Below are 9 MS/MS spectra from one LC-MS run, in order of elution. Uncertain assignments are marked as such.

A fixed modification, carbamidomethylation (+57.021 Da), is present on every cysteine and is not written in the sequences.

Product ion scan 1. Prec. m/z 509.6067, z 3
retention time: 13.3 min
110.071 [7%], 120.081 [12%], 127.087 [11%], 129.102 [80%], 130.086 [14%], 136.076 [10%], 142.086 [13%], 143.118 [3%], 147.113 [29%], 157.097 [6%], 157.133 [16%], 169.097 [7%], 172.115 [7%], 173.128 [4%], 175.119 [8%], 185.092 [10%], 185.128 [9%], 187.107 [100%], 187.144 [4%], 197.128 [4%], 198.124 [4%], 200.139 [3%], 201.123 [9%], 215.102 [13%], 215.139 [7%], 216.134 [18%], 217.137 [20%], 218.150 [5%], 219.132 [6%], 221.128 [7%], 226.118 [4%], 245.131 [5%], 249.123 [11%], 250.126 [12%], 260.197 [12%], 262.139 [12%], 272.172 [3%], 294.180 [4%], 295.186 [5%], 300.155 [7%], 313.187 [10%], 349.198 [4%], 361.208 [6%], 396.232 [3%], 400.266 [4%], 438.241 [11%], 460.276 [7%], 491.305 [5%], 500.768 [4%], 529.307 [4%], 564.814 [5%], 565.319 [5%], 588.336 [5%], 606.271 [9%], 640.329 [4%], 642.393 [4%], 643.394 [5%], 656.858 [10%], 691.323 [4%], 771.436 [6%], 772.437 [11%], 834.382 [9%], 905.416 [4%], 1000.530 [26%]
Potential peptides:
  DVPSKPSEVQVVDK: 0.99
Modified residues: none
Mass error: -0.3 ppm
Order taken from the database: D1-V2, P3-S4, P6-V9
Marked peaks:
187.107  a2
129.102  y1-H2O
147.113  y1
1000.530  y9
130.086  y1-NH3
215.102  b2
262.139  y2
438.241  y12 3+
656.858  y12 2+
313.187  int. PSK
460.276  y4
361.208  y3
588.336  y5
565.319  y10 2+ isotope
564.814  y10 2+
500.768  y9 2+
640.329  int. PSEVQV

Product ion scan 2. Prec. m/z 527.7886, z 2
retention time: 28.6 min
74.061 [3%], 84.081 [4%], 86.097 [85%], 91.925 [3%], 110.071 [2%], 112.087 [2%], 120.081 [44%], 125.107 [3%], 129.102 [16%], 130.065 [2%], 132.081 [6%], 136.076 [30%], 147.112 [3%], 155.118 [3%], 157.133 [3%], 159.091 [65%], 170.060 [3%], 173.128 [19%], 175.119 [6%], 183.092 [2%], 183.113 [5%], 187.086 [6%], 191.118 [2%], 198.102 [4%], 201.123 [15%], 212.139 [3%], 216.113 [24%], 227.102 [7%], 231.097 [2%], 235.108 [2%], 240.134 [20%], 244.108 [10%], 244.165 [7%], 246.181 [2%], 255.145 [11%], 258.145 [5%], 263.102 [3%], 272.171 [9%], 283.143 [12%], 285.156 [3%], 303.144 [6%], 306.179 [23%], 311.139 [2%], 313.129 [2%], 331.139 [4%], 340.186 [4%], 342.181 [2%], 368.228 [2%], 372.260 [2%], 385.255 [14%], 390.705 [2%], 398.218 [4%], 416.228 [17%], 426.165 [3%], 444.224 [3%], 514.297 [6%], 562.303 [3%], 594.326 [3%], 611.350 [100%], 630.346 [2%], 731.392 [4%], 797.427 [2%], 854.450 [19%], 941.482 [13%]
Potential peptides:
  LSGWPELPR: 0.99
Modified residues: none
Mass error: +1.8 ppm
Order taken from the database: none
Marked peaks:
611.350  y5
86.097  imm(L/I)
159.091  imm(W)
216.113  int. GW-CO
306.179  y5 2+
240.134  b3-H2O
854.450  y7
173.128  a2
416.228  a4
201.123  b2
385.255  y3
941.482  y8
255.145  y2-NH3
244.108  int. GW
272.171  y2
227.102  int. PE
175.119  y1
514.297  y4
258.145  b3
183.113  b2-H2O
331.139  int. SGW
340.186  int. PEL
444.224  b4
594.326  y5-NH3
368.228  y3-NH3
797.427  y6
313.129  int. SGW-H2O
390.705  y6-NH3 2+
112.087  imm(R-NH3)

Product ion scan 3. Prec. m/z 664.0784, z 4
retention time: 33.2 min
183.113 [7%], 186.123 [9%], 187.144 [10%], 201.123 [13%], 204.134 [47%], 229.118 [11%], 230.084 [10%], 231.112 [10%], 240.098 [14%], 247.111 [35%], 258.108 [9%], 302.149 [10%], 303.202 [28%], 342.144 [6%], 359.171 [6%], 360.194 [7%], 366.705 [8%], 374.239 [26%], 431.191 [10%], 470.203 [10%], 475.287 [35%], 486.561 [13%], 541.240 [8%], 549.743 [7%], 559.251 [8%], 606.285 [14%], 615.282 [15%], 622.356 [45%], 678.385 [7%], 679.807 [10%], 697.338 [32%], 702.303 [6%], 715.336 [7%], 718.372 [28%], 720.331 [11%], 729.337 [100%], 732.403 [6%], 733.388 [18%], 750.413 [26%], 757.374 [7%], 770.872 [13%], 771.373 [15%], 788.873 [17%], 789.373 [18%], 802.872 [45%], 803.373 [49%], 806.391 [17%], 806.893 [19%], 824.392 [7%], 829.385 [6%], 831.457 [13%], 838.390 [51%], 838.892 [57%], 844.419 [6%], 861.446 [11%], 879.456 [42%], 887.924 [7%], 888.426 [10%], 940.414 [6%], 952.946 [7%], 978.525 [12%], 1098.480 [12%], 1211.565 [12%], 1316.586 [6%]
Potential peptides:
  VM[+15.9949]ISATHSRDDLDFAVEQFTAVGK: 0.99
Modified residues: oxidation on M2
Mass error: -0.3 ppm
Order taken from the database: V1-M2, S4-D11, L12-D13, G23-K24
Marked peaks:
729.337  b13 2+
838.892  b15 2+ isotope
838.390  b15 2+
803.373  b14 2+ isotope
204.134  y2
622.356  y6
802.872  b14 2+
879.456  y8
475.287  y5
247.111  b2
303.202  y3
374.239  y4
750.413  y7
733.388  y7-NH3
615.282  b11 2+
240.098  int. EQ-H2O
201.123  int. IS
486.561  b13 3+
978.525  y9
861.446  y8-H2O
229.118  int. DL
720.331  b13-H2O 2+
888.426  b16 2+ isotope
186.123  y2-H2O
258.108  int. EQ
366.705  y7-H2O 2+
887.924  b16 2+
183.113  b2-CH4SO
360.194  b3
732.403  y7-H2O
829.385  b15-H2O 2+

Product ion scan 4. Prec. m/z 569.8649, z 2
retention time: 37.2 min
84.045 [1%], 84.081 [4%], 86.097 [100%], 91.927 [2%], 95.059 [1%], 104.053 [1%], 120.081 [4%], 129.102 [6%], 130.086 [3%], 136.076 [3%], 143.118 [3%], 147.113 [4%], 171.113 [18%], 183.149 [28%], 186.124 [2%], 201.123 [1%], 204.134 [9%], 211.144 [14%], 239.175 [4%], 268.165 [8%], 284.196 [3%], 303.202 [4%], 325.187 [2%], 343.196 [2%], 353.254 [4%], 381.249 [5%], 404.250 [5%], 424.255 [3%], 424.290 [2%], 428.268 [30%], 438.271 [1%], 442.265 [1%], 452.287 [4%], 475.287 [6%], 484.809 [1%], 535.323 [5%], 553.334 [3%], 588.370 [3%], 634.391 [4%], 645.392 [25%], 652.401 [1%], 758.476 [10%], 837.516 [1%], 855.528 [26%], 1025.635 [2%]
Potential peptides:
  IGLPLGLATVGK: 0.99
Modified residues: none
Mass error: +2.7 ppm
Order taken from the database: none
Marked peaks:
86.097  imm(L/I)
428.268  y9 2+
183.149  int. LP-CO
855.528  y9
645.392  y7
171.113  b2
211.144  int. LP
758.476  y8
204.134  y2
268.165  int. GLP
475.287  y5
129.102  y1-H2O
404.250  y4
381.249  b4
147.113  y1
84.081  imm(K-NH3)
303.202  y3
353.254  a4
452.287  int. PLGLA
143.118  a2
284.196  b3
588.370  y6
553.334  int. PLGLAT
130.086  y1-NH3
1025.635  y11
186.124  y2-H2O
343.196  int. GLAT
837.516  y9-H2O
484.809  y10 2+
201.123  int. TV

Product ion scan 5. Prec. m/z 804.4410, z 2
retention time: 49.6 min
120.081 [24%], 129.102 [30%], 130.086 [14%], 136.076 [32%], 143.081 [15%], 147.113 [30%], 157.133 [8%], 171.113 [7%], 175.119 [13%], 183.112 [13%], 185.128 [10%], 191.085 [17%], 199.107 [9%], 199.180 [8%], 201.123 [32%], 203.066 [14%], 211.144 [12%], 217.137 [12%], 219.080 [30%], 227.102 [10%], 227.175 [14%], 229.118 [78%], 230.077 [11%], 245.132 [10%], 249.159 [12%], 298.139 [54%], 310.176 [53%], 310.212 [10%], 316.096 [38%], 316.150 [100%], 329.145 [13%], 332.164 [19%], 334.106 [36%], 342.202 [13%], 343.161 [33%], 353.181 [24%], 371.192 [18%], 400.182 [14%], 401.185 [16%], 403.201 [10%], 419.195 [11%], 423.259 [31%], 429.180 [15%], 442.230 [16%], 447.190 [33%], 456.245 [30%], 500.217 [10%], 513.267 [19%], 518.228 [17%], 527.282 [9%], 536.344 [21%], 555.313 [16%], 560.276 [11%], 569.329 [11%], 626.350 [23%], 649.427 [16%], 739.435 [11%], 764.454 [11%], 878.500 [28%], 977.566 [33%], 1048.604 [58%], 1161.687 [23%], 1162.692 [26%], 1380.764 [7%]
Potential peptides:
  IDSMLAVNDLLIYK: 0.99
Modified residues: none
Mass error: +2.1 ppm
Order taken from the database: I1-D2
Marked peaks:
316.150  b3
229.118  b2
1048.604  y9
298.139  b3-H2O
310.176  y2
316.096  int. DSM-H2O
334.106  int. DSM
977.566  y8
343.161  int. NDL
447.190  b4
136.076  imm(Y)
201.123  a2
423.259  y3
219.080  int. SM
456.245  int. NDLL
129.102  y1-H2O
147.113  y1
878.500  y7
1162.692  y10 isotope
1161.687  y10
536.344  y4
332.164  int. SML
191.085  int. SM-CO
649.427  y5
442.230  int. VNDL
429.180  b4-H2O
227.175  int. LL
400.182  int. AVND
130.086  y1-NH3
203.066  int. DS
342.202  int. DLL
329.145  int. VND
217.137  int. ML-CO
419.195  a4
764.454  y6
560.276  b5
230.077  int. ND
403.201  int. SMLA
245.132  int. ML
185.128  int. LA
199.180  int. LL-CO
157.133  int. LA-CO
171.113  int. AV

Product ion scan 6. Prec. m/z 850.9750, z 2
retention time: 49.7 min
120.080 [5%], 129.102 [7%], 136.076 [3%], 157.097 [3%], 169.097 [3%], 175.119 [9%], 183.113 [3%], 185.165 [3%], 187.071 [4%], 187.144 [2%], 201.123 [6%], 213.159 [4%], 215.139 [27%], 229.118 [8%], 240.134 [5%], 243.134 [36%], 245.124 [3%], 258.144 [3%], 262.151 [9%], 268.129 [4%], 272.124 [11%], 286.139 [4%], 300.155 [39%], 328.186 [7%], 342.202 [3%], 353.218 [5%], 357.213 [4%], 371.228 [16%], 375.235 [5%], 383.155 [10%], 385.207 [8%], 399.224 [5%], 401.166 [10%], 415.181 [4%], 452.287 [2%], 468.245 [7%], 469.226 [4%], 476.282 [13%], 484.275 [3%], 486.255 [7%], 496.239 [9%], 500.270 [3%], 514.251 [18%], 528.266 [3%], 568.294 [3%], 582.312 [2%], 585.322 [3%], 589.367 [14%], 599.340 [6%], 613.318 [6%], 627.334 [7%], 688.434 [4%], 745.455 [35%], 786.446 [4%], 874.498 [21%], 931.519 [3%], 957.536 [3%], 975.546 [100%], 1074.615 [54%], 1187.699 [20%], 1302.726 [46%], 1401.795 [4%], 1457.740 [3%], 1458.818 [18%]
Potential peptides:
  IEGVDLVTEGVLTISR: 0.99
Modified residues: none
Mass error: -0.1 ppm
Order taken from the database: I1-E2
Marked peaks:
975.546  y9
1074.615  y10
1302.726  y12
300.155  b3
243.134  b2
745.455  y7
215.139  a2
874.498  y8
1187.699  y11
1458.818  y14
514.251  b5
371.228  a4
589.367  y5
476.282  y4
272.124  int. GVD
401.166  int. EGVD
262.151  y2
496.239  b5-H2O
175.119  y1
385.207  int. GVDL
229.118  int. DL
129.102  int. GV-CO
627.334  b6
328.186  int. VDL
486.255  a5
201.123  int. VT
599.340  a6
375.235  y3
399.224  b4
688.434  y6
286.139  int. EGV
268.129  int. EGV-H2O
1401.795  y13
213.159  int. LV
187.071  int. EG
957.536  y9-H2O
157.097  int. GV
183.113  int. VT-H2O
185.165  int. LV-CO
245.124  y2-NH3

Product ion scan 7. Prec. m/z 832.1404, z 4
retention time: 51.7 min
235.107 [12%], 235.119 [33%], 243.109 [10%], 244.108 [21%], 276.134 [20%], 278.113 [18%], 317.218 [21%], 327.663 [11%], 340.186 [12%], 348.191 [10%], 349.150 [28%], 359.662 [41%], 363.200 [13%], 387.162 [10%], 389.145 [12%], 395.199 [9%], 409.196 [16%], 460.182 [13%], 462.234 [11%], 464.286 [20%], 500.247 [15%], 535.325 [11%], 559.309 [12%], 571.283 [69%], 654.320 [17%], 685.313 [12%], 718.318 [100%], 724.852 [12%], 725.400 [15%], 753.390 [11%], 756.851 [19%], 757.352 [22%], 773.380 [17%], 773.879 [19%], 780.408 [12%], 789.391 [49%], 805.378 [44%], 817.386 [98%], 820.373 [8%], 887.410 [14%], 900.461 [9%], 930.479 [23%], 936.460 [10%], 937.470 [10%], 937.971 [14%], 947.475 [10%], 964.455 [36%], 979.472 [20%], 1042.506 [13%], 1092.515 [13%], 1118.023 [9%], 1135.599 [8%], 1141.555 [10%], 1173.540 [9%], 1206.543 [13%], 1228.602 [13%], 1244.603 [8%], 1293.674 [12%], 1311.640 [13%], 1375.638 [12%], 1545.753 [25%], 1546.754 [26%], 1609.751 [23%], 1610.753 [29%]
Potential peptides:
  DRDIAM[+15.9949]VFQNYALYPHM[+15.9949]SVFDNMAFGLK: 0.99
Modified residues: oxidation on M6 and oxidation on M17
Mass error: -2.4 ppm
Order taken from the database: D1-D3, N10-Y11, A12-Y14, S18-V19, F20-D21, N22-M23, G26-K28
Marked peaks:
718.318  b6
817.386  b7
571.283  b5
789.391  a7
805.378  y14 2+
359.662  b6 2+
964.455  b8
235.119  int. PH
1610.753  y14 isotope
349.150  int. NYA
1546.754  y14-CH4SO isotope
1545.753  y14-CH4SO
1609.751  y14
757.352  y13 2+ isotope
317.218  y3
464.286  y4
276.134  int. FQ
756.851  y13 2+
773.879  y14-CH4SO 2+ isotope
278.113  int. NY
654.320  b6-CH4SO
773.380  y14-CH4SO 2+
409.196  b7 2+
500.247  b4
1228.602  y11
1092.515  b9
1042.506  y9
1311.640  y12-CH4SO
780.408  y7
685.313  b11 2+
1375.638  y12
724.852  y13-CH4SO 2+
235.107  int. YA
462.234  int. NYAL
535.325  y5
753.390  b7-CH4SO
243.109  int. QN
348.191  int. YAL
937.470  a8 isotope
387.162  b3
936.460  a8
900.461  b8-CH4SO

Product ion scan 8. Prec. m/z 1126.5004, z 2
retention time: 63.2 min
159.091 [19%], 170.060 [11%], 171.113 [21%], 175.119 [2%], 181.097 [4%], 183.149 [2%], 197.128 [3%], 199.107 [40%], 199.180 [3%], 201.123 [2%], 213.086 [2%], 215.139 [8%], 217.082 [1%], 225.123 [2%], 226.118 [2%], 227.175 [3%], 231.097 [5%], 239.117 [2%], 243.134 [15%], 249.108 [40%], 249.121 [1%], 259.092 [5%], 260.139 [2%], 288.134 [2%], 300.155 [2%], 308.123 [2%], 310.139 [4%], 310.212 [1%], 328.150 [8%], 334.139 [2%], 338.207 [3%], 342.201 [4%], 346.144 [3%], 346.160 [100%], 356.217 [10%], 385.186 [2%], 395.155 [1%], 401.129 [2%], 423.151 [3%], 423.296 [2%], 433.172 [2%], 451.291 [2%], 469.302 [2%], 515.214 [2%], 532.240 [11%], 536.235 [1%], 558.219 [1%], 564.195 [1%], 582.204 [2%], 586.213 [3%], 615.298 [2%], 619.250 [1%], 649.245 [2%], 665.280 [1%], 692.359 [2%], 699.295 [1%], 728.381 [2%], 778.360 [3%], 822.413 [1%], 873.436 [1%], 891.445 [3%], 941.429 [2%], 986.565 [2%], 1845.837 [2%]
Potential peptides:
  EILIDSGYYSESDFTWPTE: 0.90
Modified residues: none
Mass error: +0.8 ppm
Order taken from the database: E1-I2, D5-G7, Y9-T15, T18-E19
Marked peaks:
346.160  y3
249.108  y2
199.107  int. PT
171.113  int. PT-CO
159.091  imm(W)
243.134  b2
532.240  y4
356.217  b3
215.139  a2
328.150  y3-H2O
231.097  y2-H2O
342.201  int. LID
181.097  int. PT-H2O
199.180  int. IL-CO
338.207  b3-H2O
227.175  int. IL
891.445  b8
423.151  int. DSGY
225.123  b2-H2O
308.123  int. SGY
451.291  b4-H2O
728.381  b7
469.302  b4
288.134  int. TW
385.186  int. TWP
260.139  int. TW-CO
249.121  int. FT
217.082  int. SE
873.436  b8-H2O

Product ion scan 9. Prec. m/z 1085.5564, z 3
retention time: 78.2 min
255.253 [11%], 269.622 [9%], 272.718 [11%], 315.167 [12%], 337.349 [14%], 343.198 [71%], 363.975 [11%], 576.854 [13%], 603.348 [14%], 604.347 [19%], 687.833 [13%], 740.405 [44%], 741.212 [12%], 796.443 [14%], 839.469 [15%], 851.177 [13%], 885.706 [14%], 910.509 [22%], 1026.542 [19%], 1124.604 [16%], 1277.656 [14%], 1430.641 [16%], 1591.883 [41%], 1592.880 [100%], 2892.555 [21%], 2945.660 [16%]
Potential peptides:
  TIQVSSSEIM[+15.9949]EALEEPVSAIVDAVHSVLER: 0.60
Marked peaks:
343.198  b3
740.405  y6
1591.883  y15
910.509  y8
1124.604  y10
839.469  y7
603.348  y5
796.443  y15 2+
315.167  int. QVS

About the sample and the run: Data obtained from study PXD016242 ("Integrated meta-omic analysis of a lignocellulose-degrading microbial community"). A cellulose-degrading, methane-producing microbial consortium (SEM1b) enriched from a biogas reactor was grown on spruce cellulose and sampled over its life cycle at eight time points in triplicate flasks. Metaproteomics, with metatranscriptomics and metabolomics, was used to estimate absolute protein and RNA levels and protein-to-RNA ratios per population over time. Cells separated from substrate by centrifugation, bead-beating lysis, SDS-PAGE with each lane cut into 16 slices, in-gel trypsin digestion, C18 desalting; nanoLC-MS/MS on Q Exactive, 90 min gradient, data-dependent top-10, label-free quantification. The sample: organism: SEM1b microbial consortium (Ruminiclostridium thermocellum, Coprothermobacter proteolyticus, Methanothermobacter thermautotrophicus and others); material: cells from culture; medium: spruce cellulose medium; time: 13 h. Digestion enzyme: trypsin. Acquisition details: instrument Q Exactive, fragmentation HCD.